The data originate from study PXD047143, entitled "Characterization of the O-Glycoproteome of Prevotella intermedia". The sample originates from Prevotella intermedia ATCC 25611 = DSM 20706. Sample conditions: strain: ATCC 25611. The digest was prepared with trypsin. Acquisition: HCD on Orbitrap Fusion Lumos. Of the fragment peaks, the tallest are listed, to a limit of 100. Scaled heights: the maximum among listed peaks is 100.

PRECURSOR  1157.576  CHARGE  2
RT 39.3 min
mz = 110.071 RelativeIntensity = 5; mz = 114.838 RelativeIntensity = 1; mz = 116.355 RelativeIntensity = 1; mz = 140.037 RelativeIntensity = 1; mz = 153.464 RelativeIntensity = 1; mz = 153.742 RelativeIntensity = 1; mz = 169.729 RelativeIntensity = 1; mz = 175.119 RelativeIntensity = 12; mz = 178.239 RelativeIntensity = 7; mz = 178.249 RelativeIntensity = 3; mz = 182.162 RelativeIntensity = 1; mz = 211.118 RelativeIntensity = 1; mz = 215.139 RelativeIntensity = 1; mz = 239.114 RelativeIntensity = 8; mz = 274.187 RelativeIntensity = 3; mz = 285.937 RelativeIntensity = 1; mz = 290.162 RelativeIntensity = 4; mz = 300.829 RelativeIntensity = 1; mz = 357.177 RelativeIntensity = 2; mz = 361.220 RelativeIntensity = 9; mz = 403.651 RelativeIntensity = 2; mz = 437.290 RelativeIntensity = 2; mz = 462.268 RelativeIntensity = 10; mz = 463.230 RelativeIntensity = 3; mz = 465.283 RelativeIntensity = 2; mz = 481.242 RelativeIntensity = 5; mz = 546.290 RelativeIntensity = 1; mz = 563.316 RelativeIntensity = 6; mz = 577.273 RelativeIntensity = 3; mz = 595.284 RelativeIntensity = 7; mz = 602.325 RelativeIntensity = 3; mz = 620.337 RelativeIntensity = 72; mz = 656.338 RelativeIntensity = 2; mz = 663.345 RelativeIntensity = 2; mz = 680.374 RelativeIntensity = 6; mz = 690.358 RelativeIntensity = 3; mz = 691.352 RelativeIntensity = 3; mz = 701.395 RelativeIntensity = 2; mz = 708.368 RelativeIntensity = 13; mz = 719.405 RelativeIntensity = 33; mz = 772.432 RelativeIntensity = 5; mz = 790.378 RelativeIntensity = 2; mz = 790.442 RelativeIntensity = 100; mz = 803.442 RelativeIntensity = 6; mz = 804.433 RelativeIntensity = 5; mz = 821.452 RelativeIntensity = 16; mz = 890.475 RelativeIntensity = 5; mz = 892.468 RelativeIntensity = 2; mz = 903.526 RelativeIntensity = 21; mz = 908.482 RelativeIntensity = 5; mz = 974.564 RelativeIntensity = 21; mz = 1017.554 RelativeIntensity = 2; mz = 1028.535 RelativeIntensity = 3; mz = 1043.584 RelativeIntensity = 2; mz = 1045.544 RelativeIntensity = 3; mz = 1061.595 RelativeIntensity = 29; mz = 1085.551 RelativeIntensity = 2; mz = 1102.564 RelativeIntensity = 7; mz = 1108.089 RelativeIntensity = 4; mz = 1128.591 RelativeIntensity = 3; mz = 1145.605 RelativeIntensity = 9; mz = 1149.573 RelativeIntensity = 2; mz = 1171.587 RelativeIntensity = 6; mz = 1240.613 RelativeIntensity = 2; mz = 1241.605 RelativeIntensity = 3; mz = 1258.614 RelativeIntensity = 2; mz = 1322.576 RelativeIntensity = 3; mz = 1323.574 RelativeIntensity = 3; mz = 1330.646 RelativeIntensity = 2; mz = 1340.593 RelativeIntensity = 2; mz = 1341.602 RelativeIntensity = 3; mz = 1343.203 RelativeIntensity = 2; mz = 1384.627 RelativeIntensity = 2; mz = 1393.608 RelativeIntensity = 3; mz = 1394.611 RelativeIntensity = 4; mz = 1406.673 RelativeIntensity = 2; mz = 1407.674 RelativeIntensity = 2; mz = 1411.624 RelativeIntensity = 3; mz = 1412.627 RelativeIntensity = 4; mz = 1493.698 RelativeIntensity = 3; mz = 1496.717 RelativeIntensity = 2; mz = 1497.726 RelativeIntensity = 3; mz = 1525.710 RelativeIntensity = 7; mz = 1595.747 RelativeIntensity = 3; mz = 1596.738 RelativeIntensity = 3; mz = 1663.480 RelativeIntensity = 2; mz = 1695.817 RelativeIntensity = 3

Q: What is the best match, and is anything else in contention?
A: HTLENLLSHGC(+47.98)SAIAVGTTSVR
P(correct): 90%

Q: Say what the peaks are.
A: imm H = 110.07, y1 = 175.12, a2 = 211.12, int. TL = 215.14, b2 = 239.11, y2 = 274.19, int. LEN = 357.18, y3 = 361.22, y4 = 462.27, b4-H2O = 463.23, b4 = 481.24, y5-NH3 = 546.29, y5 = 563.32, b5-H2O = 577.27, b5 = 595.28, y6-H2O = 602.33, y6 = 620.34, a6 = 680.37, b6-H2O = 690.36, y7-H2O = 701.40, b6 = 708.37, y7 = 719.41, y8-H2O = 772.43, y8 = 790.44, b7-H2O = 803.44, b7-NH3 = 804.43, b7 = 821.45, b8-H2O = 890.48, y9 = 903.53, b8 = 908.48, y10 = 974.56, a9 = 1017.55, y11-H2O = 1043.58, b9 = 1045.54, y11 = 1061.60, b10 = 1102.56, b12-H2O = 1322.58, b12-NH3 = 1323.57, b12 = 1340.59, b12 13C = 1341.60, b13-H2O = 1393.61, b13-NH3 = 1394.61, y14 = 1406.67, y14 13C = 1407.67, b13 = 1411.62, b13 13C = 1412.63, y15 = 1493.70, b15 = 1595.75, b15 13C = 1596.74

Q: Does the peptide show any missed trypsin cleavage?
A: Count: 0.